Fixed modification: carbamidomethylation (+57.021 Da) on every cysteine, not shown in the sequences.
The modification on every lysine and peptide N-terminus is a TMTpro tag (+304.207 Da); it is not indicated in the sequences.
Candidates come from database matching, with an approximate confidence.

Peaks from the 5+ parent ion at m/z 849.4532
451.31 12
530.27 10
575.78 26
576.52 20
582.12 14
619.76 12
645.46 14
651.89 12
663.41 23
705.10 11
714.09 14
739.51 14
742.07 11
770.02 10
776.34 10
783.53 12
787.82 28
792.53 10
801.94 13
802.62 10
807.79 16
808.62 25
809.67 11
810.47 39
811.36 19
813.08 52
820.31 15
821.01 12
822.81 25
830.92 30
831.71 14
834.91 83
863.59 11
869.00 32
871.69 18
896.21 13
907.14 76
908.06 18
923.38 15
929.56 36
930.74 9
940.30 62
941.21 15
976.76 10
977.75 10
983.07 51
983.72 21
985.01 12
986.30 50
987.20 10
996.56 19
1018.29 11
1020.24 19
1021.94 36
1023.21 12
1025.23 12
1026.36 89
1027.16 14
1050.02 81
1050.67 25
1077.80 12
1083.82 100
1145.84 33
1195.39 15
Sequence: AEASFWTAEEVDLSKDIQHWESLKPEER [firm, 99%]
Formula: C172[13C]21H295N41[15N]6O59
Calculated monoisotopic mass: 4242.2055 Da
Precursor error: +5.7 ppm
Protein: Ribonucleoside-diphosphate reductase subunit M2 (RRM2, P31350)
Measured neutral mass: 4242.230 Da
Residues whose order the peaks leave open: A1-S4, D12-L13, S14-K15, D16-E21, S22-K24, P25-R28
Assigned peaks: y(4) = 530.27; y(7)^2 = 582.12; b(4)-H2O = 645.46; b(4) = 663.41; b(5)-H2O = 792.53; b(5) = 810.47; b(5)+i = 811.36; y(15)^3 = 830.92; y(17)^3 = 907.14; y(18)^3 = 940.30; y(19)^3 = 983.07; y(13)^2 = 986.30; b(6) = 996.56; y(20)^3 = 1026.36; y(21)^3 = 1050.02

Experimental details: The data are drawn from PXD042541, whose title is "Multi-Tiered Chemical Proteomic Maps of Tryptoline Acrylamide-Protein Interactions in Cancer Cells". Source species: Homo sapiens. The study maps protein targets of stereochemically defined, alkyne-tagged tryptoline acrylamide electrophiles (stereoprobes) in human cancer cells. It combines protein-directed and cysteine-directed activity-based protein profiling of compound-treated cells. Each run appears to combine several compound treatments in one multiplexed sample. Sample details: strain: Ramos; material: cells. Proteolysis was carried out with trypsin. The fragmentation method was CID. Fragment m/z values are accurate only to about 0.5.